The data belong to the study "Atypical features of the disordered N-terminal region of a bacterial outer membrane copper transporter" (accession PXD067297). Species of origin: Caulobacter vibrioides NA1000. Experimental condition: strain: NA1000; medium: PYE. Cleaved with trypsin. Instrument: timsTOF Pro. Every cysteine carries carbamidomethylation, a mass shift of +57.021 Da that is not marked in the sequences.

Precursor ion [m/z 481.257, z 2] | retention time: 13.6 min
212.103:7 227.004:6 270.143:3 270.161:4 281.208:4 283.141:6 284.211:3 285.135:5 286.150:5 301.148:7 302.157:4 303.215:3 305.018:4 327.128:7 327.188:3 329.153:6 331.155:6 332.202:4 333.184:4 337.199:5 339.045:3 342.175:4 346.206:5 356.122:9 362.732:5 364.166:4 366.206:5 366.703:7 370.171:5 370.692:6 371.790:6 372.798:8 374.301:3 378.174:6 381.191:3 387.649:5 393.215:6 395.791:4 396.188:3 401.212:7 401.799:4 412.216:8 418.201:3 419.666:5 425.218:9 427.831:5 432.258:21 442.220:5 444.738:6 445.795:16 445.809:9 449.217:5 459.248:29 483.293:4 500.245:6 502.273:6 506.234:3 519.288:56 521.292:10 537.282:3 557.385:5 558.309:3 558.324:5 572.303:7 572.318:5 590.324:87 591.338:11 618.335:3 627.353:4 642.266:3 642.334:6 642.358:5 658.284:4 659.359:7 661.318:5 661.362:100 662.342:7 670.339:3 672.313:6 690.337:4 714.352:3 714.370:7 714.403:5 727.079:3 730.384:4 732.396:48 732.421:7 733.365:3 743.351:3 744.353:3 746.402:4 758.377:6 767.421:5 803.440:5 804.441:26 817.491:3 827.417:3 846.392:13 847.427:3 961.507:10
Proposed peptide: GTAAAASSLGR (prob. 99%)
Mods: none
Elemental formula: C38H68N14O15
Theoretical neutral mass: 960.4989 Da
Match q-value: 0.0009
Protein match: Penicillin-binding protein 1A (pbpY, A0A0H3C958)
Location: 643-653
Fragment ions: 661.362 y7, 590.324 y6, 519.288 y5, 732.396 y8, 432.258 y4, 961.507 p, 425.218 b6-H2O, 212.103 b3-H2O, 366.703 y8++, 301.148 b4, 393.215 y9-H2O++, 283.141 b4-H2O, 803.440 y9, 572.318 y6-H2O, 714.403 y8-H2O, 730.384 b9